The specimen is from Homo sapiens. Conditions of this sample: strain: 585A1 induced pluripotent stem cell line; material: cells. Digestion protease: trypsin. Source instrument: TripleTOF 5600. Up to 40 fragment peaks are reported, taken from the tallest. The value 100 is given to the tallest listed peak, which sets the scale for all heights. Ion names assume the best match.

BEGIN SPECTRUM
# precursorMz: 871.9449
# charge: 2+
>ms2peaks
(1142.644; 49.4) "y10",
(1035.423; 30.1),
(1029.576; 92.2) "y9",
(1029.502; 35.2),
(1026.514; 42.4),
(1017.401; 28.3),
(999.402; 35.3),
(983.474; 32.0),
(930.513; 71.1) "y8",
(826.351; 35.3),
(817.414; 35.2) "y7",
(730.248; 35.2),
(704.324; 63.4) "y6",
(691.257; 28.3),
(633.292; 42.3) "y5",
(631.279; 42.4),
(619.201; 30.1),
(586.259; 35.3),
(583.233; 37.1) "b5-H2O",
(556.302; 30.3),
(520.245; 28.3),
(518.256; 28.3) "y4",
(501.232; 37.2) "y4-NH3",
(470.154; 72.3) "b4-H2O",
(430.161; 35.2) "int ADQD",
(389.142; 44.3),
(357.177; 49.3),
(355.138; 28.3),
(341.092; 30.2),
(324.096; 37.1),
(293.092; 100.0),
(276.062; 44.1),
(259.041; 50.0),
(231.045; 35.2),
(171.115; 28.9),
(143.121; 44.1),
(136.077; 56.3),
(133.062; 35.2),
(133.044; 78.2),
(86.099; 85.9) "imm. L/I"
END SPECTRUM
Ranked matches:
1. EQDDLLVLLADQDQK	highly likely
Mods: none; Chemical formula: C74H123N19O29; Theoretical neutral mass: 1741.8734 Da; Precursor mass error: +1.1 ppm; Share of listed intensity explained: 37%; Cleavages seen: 7 of 14; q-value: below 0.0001; From protein: General vesicular transport factor p115 (USO1, O60763); Location: 905-919; Species: Homo sapiens; Observed mass: 1741.875 Da; Order taken from the database: E1-L5, Q12-K15